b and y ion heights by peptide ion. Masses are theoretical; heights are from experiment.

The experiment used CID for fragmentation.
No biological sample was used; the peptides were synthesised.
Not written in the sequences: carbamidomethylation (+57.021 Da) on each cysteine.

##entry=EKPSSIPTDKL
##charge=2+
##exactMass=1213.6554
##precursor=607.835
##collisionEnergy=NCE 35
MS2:
957.525:100 y9
955.473:10 b9
686.408:3 y6
642.346:10 b6
573.324:52 y5
543.314:10 y10 2+
542.288:14 b10 2+
479.266:14 y9 2+
442.230:17 b4
260.197:7 y2
//

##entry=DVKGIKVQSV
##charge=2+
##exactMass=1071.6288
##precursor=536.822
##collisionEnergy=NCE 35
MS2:
868.525:11 b8
858.541:11 y8
740.466:8 b7
730.446:72 y7
673.424:8 y6
641.398:5 b6
560.340:16 y5
513.303:17 b5
479.308:100 y9 2+
478.282:7 b9 2+
434.766:10 b8 2+
432.245:4 y4
429.774:92 y8 2+
400.219:4 b4
343.198:2 b3
333.177:3 y3
280.674:5 y5 2+
215.103:3 b2
205.118:5 y2
//

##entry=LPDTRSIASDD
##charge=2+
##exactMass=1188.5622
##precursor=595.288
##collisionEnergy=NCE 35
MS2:
1076.485:7 y10
979.433:14 y9
941.505:9 b9
864.406:12 y8
854.473:28 b8
783.436:25 b7
763.358:3 y7
670.352:6 b6
607.257:2 y6
583.320:8 b5
538.746:100 y10 2+
528.770:77 b10 2+
520.225:15 y5
490.220:27 y9 2+
471.256:7 b9 2+
427.740:7 b8 2+
427.219:2 b4
407.141:7 y4
392.222:4 b7 2+
382.183:1 y7 2+
336.104:7 y3
326.171:4 b3
249.072:8 y2
211.144:3 b2
//

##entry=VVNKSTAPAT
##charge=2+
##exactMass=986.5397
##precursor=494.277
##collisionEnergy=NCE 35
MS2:
888.479:2 y9
868.489:35 b9
789.410:100 y8
700.399:5 b7
675.367:7 y7
629.362:4 b6
547.272:7 y6
528.314:7 b5
460.240:15 y5
444.743:15 y9 2+
441.282:11 b4
434.748:87 b9 2+
313.187:5 b3
199.144:25 b2
//

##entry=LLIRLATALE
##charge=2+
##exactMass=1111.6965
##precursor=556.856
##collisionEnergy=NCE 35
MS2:
999.620:1 y9
965.651:71 b9
886.536:20 y8
852.567:97 b8
781.529:37 b7
773.452:7 y7
680.482:71 b6
617.350:4 y6
609.445:7 b5
504.266:17 y5
500.314:14 y9 2+
496.361:8 b4
483.329:100 b9 2+
443.771:6 y8 2+
433.229:40 y4
426.787:51 b8 2+
391.268:3 b7 2+
387.229:1 y7 2+
340.259:2 b3
332.182:9 y3
261.145:32 y2
227.175:6 b2
//

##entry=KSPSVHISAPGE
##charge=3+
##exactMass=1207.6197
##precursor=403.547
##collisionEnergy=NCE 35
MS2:
540.770:3 y11 2+
531.291:100 b11 2+
502.780:18 b10 2+
454.253:60 b9 2+
418.735:1 b8 2+
302.135:17 y3
205.082:5 y2
148.060:7 y1
//